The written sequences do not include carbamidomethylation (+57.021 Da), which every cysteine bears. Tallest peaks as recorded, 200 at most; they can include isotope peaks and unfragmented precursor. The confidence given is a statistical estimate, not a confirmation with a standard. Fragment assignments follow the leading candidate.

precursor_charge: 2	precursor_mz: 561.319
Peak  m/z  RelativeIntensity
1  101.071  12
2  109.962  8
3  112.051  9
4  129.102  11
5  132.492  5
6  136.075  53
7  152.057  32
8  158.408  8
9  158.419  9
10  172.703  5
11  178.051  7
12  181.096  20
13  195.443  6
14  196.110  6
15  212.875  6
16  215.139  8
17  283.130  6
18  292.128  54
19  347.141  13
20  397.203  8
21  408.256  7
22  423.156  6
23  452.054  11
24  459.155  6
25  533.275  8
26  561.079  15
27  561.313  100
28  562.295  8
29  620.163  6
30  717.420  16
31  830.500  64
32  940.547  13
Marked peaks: y6 = 717.420 | y7 +L = 830.500 | b2 +YQ = 292.128 | y1-H2O = 129.102 | y8-H2O = 940.547 | LT internal = 215.139 | Q immonium = 101.071 | Y immonium = 136.075
Candidates, best first:
1. YQLTELARK [0.90]
Modified residues: none
Elemental formula: C50H84N14O15
Calculated mass: 1120.6241 Da
Bonds covered: 2 of 8
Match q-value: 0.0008
From protein: Phosphate acetyltransferase (pta, P0A9M8)
Residues: 394-402
Protein's organism: Escherichia coli
Observed mass: 1120.623 Da
Order taken from the database: Y1-Q2, T4-K9

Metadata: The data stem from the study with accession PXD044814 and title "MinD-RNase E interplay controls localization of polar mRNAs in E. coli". The biological source of the sample is Escherichia coli. Minicells purified and lysed; anti-GFP pull-down of MS2-GFP-bound mRNA-protein complexes; on-bead trypsin digestion, C18 stage tips; nano-UPLC (Easy-nLC1000) 240-min gradient on Q Exactive Plus, HCD; MaxQuant/Perseus analysis. The peptides come from proteins digested with trypsin. The mass spectrometer was Q Exactive Plus. The software merged each recognised isotope cluster into one peak at charge 1.